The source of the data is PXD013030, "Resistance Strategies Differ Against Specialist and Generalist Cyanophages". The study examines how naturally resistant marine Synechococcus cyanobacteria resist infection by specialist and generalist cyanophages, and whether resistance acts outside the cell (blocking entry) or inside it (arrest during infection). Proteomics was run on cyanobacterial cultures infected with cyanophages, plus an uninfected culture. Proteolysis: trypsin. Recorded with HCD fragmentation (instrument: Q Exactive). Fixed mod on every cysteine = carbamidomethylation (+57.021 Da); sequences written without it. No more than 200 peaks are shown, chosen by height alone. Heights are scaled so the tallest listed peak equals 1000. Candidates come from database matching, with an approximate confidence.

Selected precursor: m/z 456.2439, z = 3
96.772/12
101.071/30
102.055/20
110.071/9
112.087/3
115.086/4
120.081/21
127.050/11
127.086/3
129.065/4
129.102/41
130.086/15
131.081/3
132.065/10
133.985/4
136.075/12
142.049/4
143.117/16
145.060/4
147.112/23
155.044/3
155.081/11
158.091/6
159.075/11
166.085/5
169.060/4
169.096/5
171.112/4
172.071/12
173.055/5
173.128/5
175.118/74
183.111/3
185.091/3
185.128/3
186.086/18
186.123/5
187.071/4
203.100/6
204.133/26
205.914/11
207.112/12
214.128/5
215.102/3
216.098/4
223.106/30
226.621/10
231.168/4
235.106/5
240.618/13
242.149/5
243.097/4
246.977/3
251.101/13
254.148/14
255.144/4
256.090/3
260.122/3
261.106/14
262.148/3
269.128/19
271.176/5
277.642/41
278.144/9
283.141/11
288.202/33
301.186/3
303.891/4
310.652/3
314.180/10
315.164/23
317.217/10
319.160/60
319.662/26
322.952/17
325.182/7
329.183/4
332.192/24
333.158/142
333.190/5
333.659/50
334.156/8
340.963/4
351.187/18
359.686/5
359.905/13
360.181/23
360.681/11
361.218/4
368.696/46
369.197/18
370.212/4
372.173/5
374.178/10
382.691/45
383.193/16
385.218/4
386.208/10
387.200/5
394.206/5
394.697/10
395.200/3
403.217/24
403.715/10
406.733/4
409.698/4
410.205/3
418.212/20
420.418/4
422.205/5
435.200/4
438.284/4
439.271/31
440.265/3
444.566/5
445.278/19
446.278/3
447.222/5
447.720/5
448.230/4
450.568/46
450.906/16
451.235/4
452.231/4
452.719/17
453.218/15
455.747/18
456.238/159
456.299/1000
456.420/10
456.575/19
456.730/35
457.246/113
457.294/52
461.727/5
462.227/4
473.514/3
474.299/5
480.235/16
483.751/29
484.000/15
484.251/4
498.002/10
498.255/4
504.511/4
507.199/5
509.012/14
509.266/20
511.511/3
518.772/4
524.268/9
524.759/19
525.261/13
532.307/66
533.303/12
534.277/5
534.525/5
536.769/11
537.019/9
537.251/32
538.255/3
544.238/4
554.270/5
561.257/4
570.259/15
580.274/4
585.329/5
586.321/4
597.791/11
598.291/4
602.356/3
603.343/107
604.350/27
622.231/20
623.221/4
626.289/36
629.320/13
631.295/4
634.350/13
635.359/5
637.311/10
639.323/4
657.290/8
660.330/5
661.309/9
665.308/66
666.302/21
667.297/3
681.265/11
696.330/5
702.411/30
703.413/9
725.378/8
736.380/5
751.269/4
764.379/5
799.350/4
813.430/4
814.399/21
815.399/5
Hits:
1. GRHEGQVASLQGK, probability 99%
Formula: C56H95N21O19 | Monoisotopic mass: 1365.7113 Da | Precursor mass error: -1.1 ppm | Intensity explained: 30% | Backbone bonds with an ion: 11 of 12 | Observed mass: 1365.710 Da
Peak annotations:
- 101.071: immonium Q
- 102.055: immonium E
- 110.071: immonium H
- 112.087: immonium R-NH3
- 129.102: y1-H2O
- 130.086: y1-NH3
- 131.081: internal AS-CO
- 143.117: internal VA-CO
- 147.112: y1
- 158.091: internal GQ-CO
- 159.075: internal AS
- 169.060: internal EG-H2O
- 171.112: internal VA
- 186.086: internal GQ
- 186.123: y2-H2O
- 187.071: internal EG
- 204.133: y2
- 214.128: b2
- 240.618: b4^2
- 242.149: internal LQ
- 260.122: b5-H2O^2
- 269.128: b5^2
- 314.180: y3-H2O
- 315.164: y3-NH3
- 329.183: internal SLQ
- 332.192: y3
- 333.158: b6^2
- 333.659: b6^2 13C
- 351.187: b3
- 374.178: b7-NH3^2
- 382.691: b7^2
- 383.193: b7^2 13C
- 406.733: y8-H2O^2
- 409.698: b8-NH3^2
- 418.212: b8^2
- 445.278: y4
- 446.278: y4 13C
- 450.568: precursor-NH3^3
- 450.906: precursor-NH3^3 13C
- 452.719: b9-H2O^2
- 453.218: b9-H2O^2 13C
- 461.727: b9^2
- 462.227: b9^2 13C
- 509.266: b10-H2O^2
- 532.307: y5
- 537.251: b5
- 538.255: b5 13C
- 585.329: y6-H2O
- 586.321: y6-NH3
- 603.343: y6
- 604.350: y6 13C
- 637.311: a6
- 665.308: b6
- 702.411: y7
- 703.413: y7 13C
- 736.380: a7
- 764.379: b7